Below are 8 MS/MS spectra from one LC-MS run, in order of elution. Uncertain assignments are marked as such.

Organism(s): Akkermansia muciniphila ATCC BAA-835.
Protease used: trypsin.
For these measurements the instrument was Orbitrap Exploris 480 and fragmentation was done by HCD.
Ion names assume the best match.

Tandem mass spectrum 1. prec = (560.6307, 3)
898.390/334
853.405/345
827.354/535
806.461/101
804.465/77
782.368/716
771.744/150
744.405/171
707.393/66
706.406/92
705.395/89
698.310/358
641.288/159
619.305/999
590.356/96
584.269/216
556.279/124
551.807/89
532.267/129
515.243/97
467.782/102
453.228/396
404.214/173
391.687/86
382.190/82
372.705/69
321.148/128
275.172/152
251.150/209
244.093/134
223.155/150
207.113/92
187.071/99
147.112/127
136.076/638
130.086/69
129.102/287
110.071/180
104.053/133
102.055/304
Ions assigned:
ion	m/z
immonium E	102.055
immonium H	110.071
y1-18	129.102
y1-17	130.086
immonium Y	136.076
y1	147.112
a2	223.155
b2	251.150
y6(2+)	372.705
y6	744.405
Interpretation: LHKDEEALPHISYK (0.60)
Observed mass: 1678.870 Da
Probably co-isolated: HIMAMGGEAYSQEGAK (3+, m/z 560.59): y3 275.172, b3 382.190, y4 404.214, b4 453.228, b5 584.269, y6 619.305, b6 641.288, b7 698.310, y7 782.368, b8 827.354, y8 853.405, b9 898.390

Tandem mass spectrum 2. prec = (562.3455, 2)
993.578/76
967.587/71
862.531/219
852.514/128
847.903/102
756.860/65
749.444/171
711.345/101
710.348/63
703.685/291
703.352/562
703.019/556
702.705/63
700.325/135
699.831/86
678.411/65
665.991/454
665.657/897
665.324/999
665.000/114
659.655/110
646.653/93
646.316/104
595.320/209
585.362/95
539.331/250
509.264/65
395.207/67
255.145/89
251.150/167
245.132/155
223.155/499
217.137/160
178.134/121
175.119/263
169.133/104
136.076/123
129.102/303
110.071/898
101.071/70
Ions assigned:
ion	m/z
y1	175.119
a2	217.137
b2	245.132
y2-17	255.145
y5	539.331
b5	585.362
y6-17	678.411
y7-17	749.444
b8	852.514
y8-17	862.531
y9-17	993.578
Interpretation: LMLARPGLPR (0.90)
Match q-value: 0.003; Protein match: Tetratricopeptide TPR_2 repeat protein (Amuc_2168, B2UPU7); Organism: Akkermansia muciniphila; Observed mass: 1122.676 Da; Stretches of unproven order: L1-M2, L3-R5, P6-L8

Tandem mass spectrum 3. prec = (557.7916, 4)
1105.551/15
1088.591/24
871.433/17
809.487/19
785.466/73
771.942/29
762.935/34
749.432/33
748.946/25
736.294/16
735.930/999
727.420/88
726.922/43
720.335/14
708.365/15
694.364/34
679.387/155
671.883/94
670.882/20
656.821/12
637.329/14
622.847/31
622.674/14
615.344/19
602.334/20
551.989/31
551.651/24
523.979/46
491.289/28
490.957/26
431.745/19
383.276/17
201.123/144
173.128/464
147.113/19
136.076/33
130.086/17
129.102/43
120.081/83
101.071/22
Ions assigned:
ion	m/z
immonium F	120.081
immonium Y	136.076
y5	637.329
y17(3+)	694.364
y6	708.365
y7	871.433
y9	1105.551
Interpretation: FSEKLLNKYPHYAEAYVR (0.90)
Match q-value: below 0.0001; Protein match: Uncharacterized protein (Amuc_2112, B2UPP3); Organism: Akkermansia muciniphila; Observed mass: 2227.137 Da; Stretches of unproven order: S2-Y9, P10-H11, E14-R18

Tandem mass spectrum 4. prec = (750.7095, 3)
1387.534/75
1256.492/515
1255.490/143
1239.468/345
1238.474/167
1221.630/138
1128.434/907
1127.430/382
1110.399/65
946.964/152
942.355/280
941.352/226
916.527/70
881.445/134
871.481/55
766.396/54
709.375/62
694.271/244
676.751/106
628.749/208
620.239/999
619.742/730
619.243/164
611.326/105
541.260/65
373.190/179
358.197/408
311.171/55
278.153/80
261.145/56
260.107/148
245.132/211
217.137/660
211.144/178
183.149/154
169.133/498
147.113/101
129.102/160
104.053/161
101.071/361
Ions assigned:
ion	m/z
immonium M	104.053
y2	261.145
y3	358.197
b11(2+)	611.326
b13(2+)	709.375
b14(2+)	766.396
b16(2+)	881.445
b17(2+)	946.964
b11	1221.630
Interpretation: KEEPREANAPVPVNTEMPLE (0.90)
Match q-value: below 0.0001; Protein match: NADH-quinone oxidoreductase subunit B (nuoB, B2UPT6); Organism: Akkermansia muciniphila; Observed mass: 2249.107 Da; Stretches of unproven order: K1-V11, P12-V13, T15-E16, L19-E20

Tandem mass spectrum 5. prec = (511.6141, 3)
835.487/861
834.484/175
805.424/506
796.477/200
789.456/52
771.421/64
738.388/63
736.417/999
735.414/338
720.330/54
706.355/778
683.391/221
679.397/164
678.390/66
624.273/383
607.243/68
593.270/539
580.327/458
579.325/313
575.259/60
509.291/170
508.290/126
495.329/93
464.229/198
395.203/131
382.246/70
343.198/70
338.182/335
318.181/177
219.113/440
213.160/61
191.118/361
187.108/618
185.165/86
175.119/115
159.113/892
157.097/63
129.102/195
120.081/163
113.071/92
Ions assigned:
ion	m/z
y1	175.119
y2	338.182
b5-18	509.291
y5-17	607.243
y5	624.273
b7	683.391
y6-17	720.330
b8	796.477
Interpretation: GMIKPGVLLNGDYR (0.90)
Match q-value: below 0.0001; Protein match: Nickel-dependent hydrogenase large subunit (Amuc_2129, B2UPR0); Organism: Akkermansia muciniphila; Observed mass: 1531.820 Da; Stretches of unproven order: G1-V7, N10-D12
Probably co-isolated: SVVGVALGYR (2+, m/z 510.80): b2 187.108, b4 343.198, y3 395.203, y4 508.290, y5 579.325, y6 678.390, y7 735.414, y8 834.484

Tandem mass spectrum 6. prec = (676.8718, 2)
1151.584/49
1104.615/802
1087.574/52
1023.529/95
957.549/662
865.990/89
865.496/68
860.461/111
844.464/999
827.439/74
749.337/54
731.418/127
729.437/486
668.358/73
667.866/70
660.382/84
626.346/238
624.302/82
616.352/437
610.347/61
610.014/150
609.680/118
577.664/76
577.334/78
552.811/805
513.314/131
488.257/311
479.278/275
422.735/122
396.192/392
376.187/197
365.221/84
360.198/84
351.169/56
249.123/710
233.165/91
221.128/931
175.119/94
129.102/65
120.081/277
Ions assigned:
ion	m/z
immonium F	120.081
y1	175.119
a2	221.128
b2	249.123
y3	360.198
y6(2+)	365.221
int FLD	376.187
b3	396.192
y7(2+)	422.735
y8(2+)	479.278
y4	488.257
y9(2+)	552.811
y5	616.352
b5	624.302
y10(2+)	626.346
prec-18(2+)	667.866
prec-17(2+)	668.358
y6	729.437
y7-17	827.439
y7	844.464
y8	957.549
y9	1104.615
Interpretation: TFFLDLKQNAR (0.99)
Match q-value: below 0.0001; Protein match: PUR-alpha/beta/gamma DNA/RNA-binding (Amuc_2038, B2UP77); Organism: Akkermansia muciniphila; Observed mass: 1351.729 Da; Stretches of unproven order: N9-A10

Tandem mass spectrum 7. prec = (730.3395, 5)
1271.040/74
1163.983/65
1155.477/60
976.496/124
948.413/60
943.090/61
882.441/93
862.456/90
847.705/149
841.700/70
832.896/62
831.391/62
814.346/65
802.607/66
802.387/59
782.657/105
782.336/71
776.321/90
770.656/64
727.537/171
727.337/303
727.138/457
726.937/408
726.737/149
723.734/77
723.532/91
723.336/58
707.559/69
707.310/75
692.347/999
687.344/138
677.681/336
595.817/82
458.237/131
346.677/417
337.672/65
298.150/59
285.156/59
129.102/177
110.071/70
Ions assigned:
ion	m/z
immonium H	110.071
int ING	285.156
y5(2+)	298.150
y6-18(2+)	337.672
y6(2+)	346.677
y4	458.237
y11(2+)	595.817
y6	692.347
prec-18(5+)	726.737
prec-17(5+)	726.937
prec-17(5+)+i	727.138
prec-17(5+)+2i	727.337
prec-17(5+)+3i	727.537
b21(3+)	782.336
y16-17(2+)	832.896
y8	862.456
b26(3+)	948.413
y9	976.496
b21-18(2+)	1163.983
b23-18(2+)	1271.040
Interpretation: EGKEPIHFDHDCREGICGMCSLTINGIPHGPER (0.90)
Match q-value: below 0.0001; Protein match: 4Fe-4S ferredoxin iron-sulfur binding domain protein (Amuc_0984, B2UQS8); Organism: Akkermansia muciniphila; Observed mass: 3646.661 Da; Stretches of unproven order: E1-S21, T23-I24, G30-R33

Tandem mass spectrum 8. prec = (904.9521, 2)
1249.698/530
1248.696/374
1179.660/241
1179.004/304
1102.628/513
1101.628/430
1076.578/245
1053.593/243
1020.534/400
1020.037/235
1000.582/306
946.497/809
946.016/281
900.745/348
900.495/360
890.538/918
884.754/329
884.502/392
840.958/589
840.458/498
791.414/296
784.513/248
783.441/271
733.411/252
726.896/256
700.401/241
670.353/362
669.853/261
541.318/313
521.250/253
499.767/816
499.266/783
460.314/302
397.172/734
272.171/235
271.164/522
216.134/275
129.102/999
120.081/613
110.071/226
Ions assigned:
ion	m/z
y1-18	129.102
b4	397.172
y4	460.314
y8	890.538
y9	1053.593
Interpretation: [Gln->pyro-Glu]-QAVDMNNYPYAVSLLK (0.90)
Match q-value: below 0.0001; Protein match: Tetratricopeptide repeat protein (Amuc_1443, B2UKZ2); Organism: Akkermansia muciniphila; Observed mass: 1807.890 Da; Stretches of unproven order: Q1-D4, M5-N7, P9-V12, S13-K16